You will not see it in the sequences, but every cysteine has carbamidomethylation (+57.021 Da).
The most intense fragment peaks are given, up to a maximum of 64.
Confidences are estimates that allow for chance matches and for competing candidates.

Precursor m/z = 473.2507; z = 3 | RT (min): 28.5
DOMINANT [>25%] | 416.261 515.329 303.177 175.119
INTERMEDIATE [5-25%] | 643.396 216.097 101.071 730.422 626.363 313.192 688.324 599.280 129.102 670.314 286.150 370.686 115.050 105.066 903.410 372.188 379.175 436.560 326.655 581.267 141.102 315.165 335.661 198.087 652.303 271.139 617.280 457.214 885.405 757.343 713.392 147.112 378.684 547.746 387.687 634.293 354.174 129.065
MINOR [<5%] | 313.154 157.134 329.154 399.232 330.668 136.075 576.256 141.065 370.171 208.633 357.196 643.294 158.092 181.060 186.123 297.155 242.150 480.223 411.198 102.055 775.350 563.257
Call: EK[GG]GSTASQVLQR
Reliability: 0.99
Bonds covered: 8 of 11
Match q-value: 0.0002
Taxon: Mus musculus
Explained peaks: 101.071 immonium Q, 102.055 a1, 158.092 y1-17, 175.119 y1, 198.087 internal SQ-18, 208.633 y3^2, 216.097 internal SQ, 242.150 internal LQ, 286.150 y2-17, 297.155 internal SQV-18, 303.177 y2, 315.165 internal SQV, 335.661 b6-18^2, 354.174 b2-18, 357.196 y6-17^2, 372.188 b2, 379.175 b7-18^2, 399.232 y3-17, 411.198 b3-18, 416.261 y3, 515.329 y4, 599.280 b5-18, 617.280 b5, 626.363 y5-17, 643.396 y5, 670.314 b6-18, 688.324 b6, 713.392 y6-17, 730.422 y6, 757.343 b7-18, 775.350 b7, 885.405 b8-18, 903.410 b8

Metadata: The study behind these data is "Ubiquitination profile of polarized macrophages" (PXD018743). The sample originates from Mus musculus. Sample details: material: macrophages; treatment: interleukin-4; extract: K-ε-GG ubiquitin remnant peptide enrichment. Digested with trypsin. Setup: Q Exactive, HCD.